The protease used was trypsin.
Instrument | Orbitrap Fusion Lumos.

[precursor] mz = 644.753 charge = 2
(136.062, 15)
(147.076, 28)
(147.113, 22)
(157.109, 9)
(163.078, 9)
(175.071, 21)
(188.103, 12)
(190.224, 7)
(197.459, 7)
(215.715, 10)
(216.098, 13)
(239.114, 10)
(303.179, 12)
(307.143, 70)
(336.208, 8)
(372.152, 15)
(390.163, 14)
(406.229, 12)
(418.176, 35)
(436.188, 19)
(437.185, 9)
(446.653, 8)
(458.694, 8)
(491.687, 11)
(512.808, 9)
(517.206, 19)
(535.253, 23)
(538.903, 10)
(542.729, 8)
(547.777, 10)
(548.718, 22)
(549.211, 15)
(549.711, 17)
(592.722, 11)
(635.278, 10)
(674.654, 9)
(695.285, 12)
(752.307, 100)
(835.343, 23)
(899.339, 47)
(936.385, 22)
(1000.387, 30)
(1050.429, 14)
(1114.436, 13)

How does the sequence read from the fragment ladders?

Precursor m/z 644.753 at 2+ works out to 1287.491 Da neutral mass.

y-ion series, C-terminus onward, starting at 19.018 (water plus a proton):
y1 147.113: +128.095 = K
y2 307.143: +160.030 = C(+57.02)
y3 436.188: +129.045 = E
y4 535.253: +99.065 = V
y5 695.285: +160.032 = C(+57.02)
y6 752.307: +57.022 = G
y7 899.339: +147.032 = M(+15.99)
y8 1000.387: +101.048 = T
y9 1114.436: +114.049 = N
The whole peptide (MH+) lies 174.06 above the last y ion, matching possibly S + S

In the b series, reading runs from the N-terminus and begins at a proton (1.007):
b2 175.071: +174.064 = possibly S + S
b4 390.163: +215.092 = maybe N + T, or Q + S; order not shown

From these steps alone: <174.064>NTM(+15.99)GC(+57.02)VEC(+57.02)K.

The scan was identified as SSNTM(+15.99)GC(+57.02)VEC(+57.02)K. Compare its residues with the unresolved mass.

Gap 174.064 -> SS (174.064)
Calculated mass 1287.489 Da; observed 1287.491 Da.

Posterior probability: 99%
Fragment ions: 147.076 (a2), 147.113 (y1), 175.071 (b2), 188.103 (internal NT-CO), 216.098 (internal NT), 307.143 (y2), 372.152 (b4-H2O), 390.163 (b4), 418.176 (y3-H2O), 436.188 (y3), 491.687 (y8-H2O^2+), 535.253 (y4), 548.718 (y9-H2O^2+), 549.211 (y9-NH3^2+), 549.711 (y9-NH3^2+ iso1), 592.722 (y10-NH3^2+), 695.285 (y5), 752.307 (y6), 835.343 (y7-CH4SO), 899.339 (y7), 936.385 (y8-CH4SO), 1000.387 (y8), 1050.429 (y9-CH4SO), 1114.436 (y9)